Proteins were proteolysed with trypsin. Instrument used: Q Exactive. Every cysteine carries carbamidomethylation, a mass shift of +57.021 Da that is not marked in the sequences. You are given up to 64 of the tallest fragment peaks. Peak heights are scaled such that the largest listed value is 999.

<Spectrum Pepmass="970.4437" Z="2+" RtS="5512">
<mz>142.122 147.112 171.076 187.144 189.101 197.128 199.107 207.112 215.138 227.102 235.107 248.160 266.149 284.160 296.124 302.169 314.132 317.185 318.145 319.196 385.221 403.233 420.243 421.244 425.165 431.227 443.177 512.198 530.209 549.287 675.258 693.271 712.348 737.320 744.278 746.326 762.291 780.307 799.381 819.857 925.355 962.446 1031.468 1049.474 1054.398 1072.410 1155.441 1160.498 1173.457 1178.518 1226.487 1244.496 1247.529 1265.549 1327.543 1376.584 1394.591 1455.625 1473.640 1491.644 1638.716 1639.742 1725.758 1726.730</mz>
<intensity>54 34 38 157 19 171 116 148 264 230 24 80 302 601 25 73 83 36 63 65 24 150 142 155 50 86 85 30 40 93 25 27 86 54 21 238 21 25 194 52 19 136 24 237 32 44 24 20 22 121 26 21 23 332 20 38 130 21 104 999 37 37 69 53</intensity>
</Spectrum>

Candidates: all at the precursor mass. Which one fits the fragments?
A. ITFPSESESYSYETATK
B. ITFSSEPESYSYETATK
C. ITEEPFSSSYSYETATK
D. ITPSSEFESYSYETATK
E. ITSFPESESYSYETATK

Option E. b and y ions that find a matching peak: 14 for A, 14 for B, 11 for C, 12 for D and 19 for E.

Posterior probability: 0.99
Ion assignments: 147.112 [y1 +K], 248.160 [y2 +T], 319.196 [y3 +A], 420.243 [y4 +T], 549.287 [y5 +E], 712.348 [y6 +Y], 799.381 [y7 +S], 962.446 [y8 +Y], 1049.474 [y9 +S], 1178.518 [y10 +E], 1265.549 [y11 +S], 1394.591 [y12 +E], 1491.644 [y13 +P], 746.326 [y13++], 1638.716 [y14 +F], 819.857 [y14++], 1725.758 [y15 +S], 215.138 [b2 +IT], 302.169 [b3 +S], 1031.468 [y9-H2O], 1160.498 [y10-H2O], 1247.529 [y11-H2O], 1376.584 [y12-H2O], 1473.640 [y13-H2O], 737.320 [y13-H2O++], 197.128 [b2-H2O], 284.160 [b3-H2O], 431.227 [b4-H2O], 187.144 [a2], 199.107 [PE-CO internal], 207.112 [SF-CO internal], 227.102 [PE internal], 235.107 [SF internal], 296.124 [PES-H2O internal], 314.132 [PES internal], 443.177 [PESE internal], 530.209 [PESES internal], 693.271 [PESESY internal]